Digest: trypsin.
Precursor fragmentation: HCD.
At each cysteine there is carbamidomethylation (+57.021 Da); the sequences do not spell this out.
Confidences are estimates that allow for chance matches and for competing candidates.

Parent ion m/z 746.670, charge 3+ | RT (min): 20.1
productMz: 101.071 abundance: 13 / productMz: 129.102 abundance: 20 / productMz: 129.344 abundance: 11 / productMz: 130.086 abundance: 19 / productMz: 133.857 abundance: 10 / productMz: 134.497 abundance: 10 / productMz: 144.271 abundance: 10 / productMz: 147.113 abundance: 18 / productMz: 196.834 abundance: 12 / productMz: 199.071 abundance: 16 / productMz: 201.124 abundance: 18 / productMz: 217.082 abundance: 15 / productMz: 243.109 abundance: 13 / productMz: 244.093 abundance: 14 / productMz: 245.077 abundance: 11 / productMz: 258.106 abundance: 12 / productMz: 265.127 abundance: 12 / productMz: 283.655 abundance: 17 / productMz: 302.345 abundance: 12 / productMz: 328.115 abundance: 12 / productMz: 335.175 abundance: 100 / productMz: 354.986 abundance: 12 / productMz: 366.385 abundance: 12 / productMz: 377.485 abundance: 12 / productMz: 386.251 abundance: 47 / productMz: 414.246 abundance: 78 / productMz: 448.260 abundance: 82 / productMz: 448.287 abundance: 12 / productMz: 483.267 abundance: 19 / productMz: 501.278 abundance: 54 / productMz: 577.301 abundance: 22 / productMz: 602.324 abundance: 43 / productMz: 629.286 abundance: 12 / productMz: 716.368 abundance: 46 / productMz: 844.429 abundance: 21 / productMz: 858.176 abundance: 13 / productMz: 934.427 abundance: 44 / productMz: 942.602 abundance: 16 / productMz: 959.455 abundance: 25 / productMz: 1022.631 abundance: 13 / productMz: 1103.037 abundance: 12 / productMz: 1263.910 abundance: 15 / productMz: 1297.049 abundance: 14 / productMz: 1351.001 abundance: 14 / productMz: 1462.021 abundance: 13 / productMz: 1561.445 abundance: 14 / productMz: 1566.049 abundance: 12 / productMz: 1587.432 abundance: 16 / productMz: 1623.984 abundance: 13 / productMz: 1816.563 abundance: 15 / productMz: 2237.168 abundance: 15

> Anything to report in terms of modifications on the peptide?
Negative.

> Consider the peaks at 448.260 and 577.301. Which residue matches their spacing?
The separation is 129.041, consistent with glutamate (E) at residue mass 129.043.

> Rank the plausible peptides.
- RASVSTNQDTDENDQELGMK	0.99

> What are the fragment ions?
101.071: Imm-Q
129.102: y1-18
130.086: y1-17
147.113: y1
199.071: internal DT-18
217.082: internal DT
243.109: internal NQ
244.093: internal QD
245.077: internal DE
258.106: internal QE
335.175: y3
386.251: a4
414.246: b4
448.260: y4
483.267: b5-18
501.278: b5
577.301: y5
602.324: b6
716.368: b7
844.429: b8
934.427: y8
959.455: b9